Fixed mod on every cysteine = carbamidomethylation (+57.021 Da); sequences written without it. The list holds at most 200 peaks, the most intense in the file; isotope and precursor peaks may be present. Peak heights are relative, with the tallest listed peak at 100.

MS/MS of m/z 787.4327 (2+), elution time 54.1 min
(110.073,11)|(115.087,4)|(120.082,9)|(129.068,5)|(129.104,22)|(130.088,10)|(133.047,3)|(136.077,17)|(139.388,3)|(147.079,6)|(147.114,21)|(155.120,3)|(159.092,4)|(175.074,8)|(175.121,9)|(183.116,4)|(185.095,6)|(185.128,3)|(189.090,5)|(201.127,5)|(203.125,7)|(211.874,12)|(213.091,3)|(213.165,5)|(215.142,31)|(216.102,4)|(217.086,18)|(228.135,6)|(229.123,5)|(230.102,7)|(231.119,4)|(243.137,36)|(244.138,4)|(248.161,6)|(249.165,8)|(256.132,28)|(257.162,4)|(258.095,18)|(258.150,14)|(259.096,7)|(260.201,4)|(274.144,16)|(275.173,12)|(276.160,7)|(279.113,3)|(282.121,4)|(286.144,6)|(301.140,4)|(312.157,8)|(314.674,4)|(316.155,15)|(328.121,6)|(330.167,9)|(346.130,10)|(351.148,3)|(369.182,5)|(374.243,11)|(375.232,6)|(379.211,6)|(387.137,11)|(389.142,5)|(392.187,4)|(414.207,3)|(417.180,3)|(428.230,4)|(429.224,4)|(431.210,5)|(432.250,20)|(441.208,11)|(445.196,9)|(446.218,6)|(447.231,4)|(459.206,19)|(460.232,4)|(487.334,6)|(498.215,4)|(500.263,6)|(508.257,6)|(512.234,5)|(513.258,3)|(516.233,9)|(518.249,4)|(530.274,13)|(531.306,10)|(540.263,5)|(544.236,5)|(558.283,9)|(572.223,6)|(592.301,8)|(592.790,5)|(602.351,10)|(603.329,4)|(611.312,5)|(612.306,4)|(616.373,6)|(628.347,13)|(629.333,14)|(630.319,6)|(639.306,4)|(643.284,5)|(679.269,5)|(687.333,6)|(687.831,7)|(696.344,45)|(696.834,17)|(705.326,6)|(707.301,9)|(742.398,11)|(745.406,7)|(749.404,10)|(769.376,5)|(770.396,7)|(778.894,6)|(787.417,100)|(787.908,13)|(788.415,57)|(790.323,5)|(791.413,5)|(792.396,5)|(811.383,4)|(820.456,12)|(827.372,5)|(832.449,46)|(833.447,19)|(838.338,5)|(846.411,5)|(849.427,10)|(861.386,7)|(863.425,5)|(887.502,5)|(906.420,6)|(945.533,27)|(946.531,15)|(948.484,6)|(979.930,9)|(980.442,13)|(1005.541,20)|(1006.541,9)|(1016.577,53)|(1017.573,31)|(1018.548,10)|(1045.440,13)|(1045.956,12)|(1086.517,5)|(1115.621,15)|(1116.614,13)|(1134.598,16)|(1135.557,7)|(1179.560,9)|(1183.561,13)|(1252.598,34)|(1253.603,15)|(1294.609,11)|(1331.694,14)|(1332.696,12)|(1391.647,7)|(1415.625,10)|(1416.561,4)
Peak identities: 129.104 [y1-H2O] | 130.088 [y1-NH3] | 147.114 [y1] | 215.142 [a2] | 243.137 [b2] | 244.138 [b2 isotope] | 257.162 [y2-H2O] | 258.150 [y2-NH3] | 275.173 [y2] | 312.157 [b3-H2O] | 316.155 [int. SEV] | 330.167 [b3] | 346.130 [int. ESE] | 374.243 [y3] | 441.208 [b4-H2O] | 445.196 [int. ESEV] | 459.206 [b4] | 487.334 [y4] | 500.263 [y9-NH3^2] | 540.263 [b5-H2O] | 558.283 [b5] | 611.312 [b6-H2O] | 616.373 [y5] | 742.398 [b7] | 745.406 [y6] | 778.894 [precursor-NH3^2] | 832.449 [y7] | 833.447 [y7 isotope] | 945.533 [y8] | 946.531 [y8 isotope] | 1016.577 [y9] | 1017.573 [y9 isotope] | 1115.621 [y10] | 1116.614 [y10 isotope] | 1331.694 [y12] | 1332.696 [y12 isotope]
Peptide: LESEVAISEELVQK - very strong, 99%
Modifications: none; Error: +16.6 ppm; Cleavages seen: 12 of 13; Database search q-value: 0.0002; Source protein: Reticulon-4 (RTN4, Q9NQC3); Protein positions: 1077-1090; Organism: Homo sapiens; Peptide ends: one end was not made by the enzyme; Residues whose order the peaks leave open: L1-E2

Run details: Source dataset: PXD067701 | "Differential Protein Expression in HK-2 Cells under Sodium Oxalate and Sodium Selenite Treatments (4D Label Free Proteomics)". Sample origin: Homo sapiens. Proteolysis was carried out with trypsin. The fragmentation method was HCD, and the measurements were made on Q Exactive.